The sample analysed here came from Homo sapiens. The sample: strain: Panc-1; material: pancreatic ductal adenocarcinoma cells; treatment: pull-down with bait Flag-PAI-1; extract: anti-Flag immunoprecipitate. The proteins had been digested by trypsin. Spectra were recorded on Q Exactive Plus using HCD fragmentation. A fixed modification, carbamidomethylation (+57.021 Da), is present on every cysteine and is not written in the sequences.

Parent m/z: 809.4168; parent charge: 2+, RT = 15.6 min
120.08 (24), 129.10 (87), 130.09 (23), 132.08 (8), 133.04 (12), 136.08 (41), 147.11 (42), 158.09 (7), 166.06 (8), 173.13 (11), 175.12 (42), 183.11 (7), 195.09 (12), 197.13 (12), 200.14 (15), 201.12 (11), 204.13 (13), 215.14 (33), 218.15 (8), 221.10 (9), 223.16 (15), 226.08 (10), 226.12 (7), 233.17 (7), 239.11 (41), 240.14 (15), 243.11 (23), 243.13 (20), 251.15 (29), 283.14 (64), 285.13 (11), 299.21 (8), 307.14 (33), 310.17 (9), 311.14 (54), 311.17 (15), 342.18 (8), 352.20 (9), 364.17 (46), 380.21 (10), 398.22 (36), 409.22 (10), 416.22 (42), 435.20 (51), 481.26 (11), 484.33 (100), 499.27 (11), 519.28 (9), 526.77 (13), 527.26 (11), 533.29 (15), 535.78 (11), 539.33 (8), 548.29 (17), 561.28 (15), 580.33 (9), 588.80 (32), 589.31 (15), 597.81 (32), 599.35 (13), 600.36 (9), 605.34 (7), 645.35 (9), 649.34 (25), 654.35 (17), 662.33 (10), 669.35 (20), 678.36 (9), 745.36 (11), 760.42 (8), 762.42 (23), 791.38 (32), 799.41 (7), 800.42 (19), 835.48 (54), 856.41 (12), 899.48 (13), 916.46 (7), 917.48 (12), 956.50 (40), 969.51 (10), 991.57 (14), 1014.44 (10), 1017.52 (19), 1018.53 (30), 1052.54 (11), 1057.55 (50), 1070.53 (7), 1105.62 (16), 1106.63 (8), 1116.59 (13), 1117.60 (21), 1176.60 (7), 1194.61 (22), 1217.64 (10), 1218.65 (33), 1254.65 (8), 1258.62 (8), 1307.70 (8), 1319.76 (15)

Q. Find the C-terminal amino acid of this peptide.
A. K = lysine.

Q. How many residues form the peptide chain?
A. Residues: 14.

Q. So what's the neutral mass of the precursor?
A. 1616.819 Da; that is (m/z − 1.00728) times 2.

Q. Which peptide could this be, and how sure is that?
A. YFLHTGHLTIAGCK (confidence 99%)

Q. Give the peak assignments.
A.
y1-18	129.10
a2	283.14
b2	311.14
y4	435.20
y10	1057.55
y3	364.17
y1	147.11
imm(Y)	136.08
y9	956.50
y2	307.14
y11-18^2+	588.80
y11^2+	597.81
y6	649.34
imm(F)	120.08
y7	762.42
y1-17	130.09
y11	1194.61
precursor-18^2+	800.42
y12^2+	654.35
y5	548.29
b4	561.28
a4	533.29
y8	899.48
b9-18^2+	526.77
imm(C(cam))	133.04
b7	856.41
b9^2+	535.78
b9-18	1052.54
b5	662.33
int. LHTG	409.22
b8	969.51
int. LHT	352.20
y12-18^2+	645.35
y12	1307.70
b11	1254.65
y11-18	1176.60
b9	1070.53
Probable co-eluting peptide: IFHTVTTTDDPVIR (2+, m/z 807.93): y1 175.12, b3 398.22, y4 484.33, b4 499.27, y5 599.35, y9 1017.52, y10 1116.59, y11 1217.64